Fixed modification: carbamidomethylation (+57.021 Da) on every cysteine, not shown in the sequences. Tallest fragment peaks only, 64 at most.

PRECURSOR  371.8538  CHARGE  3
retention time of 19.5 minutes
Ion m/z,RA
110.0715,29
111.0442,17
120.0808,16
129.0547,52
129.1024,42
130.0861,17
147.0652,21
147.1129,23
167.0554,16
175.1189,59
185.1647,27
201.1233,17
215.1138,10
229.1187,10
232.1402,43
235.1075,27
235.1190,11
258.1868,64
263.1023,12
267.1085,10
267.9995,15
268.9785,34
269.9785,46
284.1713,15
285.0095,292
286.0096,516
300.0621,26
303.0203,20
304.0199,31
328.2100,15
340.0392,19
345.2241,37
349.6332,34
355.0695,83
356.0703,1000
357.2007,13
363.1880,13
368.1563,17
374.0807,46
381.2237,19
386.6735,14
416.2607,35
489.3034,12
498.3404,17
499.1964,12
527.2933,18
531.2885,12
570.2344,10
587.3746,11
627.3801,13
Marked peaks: 175.1189 (y1 +R) | 232.1402 (y2 +G) | 345.2241 (y3 +I) | 416.2607 (y4 +A) | 368.1563 (b3 +TEH) | 499.1964 (b4 +M) | 570.2344 (b5 +A) | 215.1138 (y2-NH3) | 527.2933 (y5-NH3) | 110.0715 (H immonium)
Top candidate: TEHMAQAIGR (confidence 90%)
Mods: none; Chemical formula: C45H76N16O15S; Calculated monoisotopic mass: 1112.5397 Da; Mass error: -0.1 ppm; Matched intensity: 9%; Bond coverage: 7 of 9; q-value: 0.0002; Protein: Metallo-hydrolase oxidoreductase (A0A0F7SIP5); Organism: Phaffia rhodozyma; Precursor neutral mass: 1112.540 Da; Stretches of unproven order: T1-H3

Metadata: Sample species: Phaffia rhodozyma. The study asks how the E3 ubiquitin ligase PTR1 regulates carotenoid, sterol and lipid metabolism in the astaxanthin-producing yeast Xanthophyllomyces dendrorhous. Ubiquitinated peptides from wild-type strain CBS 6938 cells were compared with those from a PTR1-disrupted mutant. Sample details: strain: CBS 6938; genotype: wild type; material: cells; time: 12 h culture; extract: K-ε-GG ubiquitin remnant peptide enrichment. Enzymatic digestion was performed using trypsin. Instrument used: Q Exactive HF-X. Fragmentation used: HCD.